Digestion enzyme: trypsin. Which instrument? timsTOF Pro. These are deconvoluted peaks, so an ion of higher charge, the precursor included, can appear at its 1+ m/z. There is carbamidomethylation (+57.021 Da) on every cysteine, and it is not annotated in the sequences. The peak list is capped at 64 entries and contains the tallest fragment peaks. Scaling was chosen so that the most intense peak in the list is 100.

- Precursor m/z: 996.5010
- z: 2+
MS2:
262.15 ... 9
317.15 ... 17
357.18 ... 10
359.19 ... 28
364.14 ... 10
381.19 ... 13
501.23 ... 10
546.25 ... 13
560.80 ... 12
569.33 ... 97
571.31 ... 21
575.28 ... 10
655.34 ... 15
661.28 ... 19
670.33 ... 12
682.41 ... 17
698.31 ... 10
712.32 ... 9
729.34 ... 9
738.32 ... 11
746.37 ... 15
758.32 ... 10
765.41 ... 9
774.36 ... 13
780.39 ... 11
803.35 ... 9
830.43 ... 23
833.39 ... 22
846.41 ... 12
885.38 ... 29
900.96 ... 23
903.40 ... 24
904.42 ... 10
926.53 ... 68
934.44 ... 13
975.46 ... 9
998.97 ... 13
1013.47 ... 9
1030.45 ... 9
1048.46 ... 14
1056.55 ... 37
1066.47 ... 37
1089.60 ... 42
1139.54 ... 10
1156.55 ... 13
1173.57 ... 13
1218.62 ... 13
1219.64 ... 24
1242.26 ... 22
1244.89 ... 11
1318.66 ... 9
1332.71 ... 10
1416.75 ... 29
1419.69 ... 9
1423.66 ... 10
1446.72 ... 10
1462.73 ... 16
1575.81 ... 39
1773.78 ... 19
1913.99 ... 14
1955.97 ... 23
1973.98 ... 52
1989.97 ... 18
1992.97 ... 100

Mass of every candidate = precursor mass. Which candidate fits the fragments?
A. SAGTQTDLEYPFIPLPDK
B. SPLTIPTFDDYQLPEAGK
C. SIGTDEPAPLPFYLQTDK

SAGTQTDLEYPFIPLPDK, candidate A. b and y ions matched in the spectrum: 14 for A, 0 for B and 1 for C.

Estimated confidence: 99%
Explained peaks:
569.33,y5
926.53,y8
1089.60,y9
1066.47,b10
885.38,b9-H2O
359.19,y3
903.40,b9
661.28,b7
682.41,y6
317.15,b4
1048.46,b10-H2O
1218.62,y10
774.36,b8
546.25,b6
1423.66,b13
1446.72,y12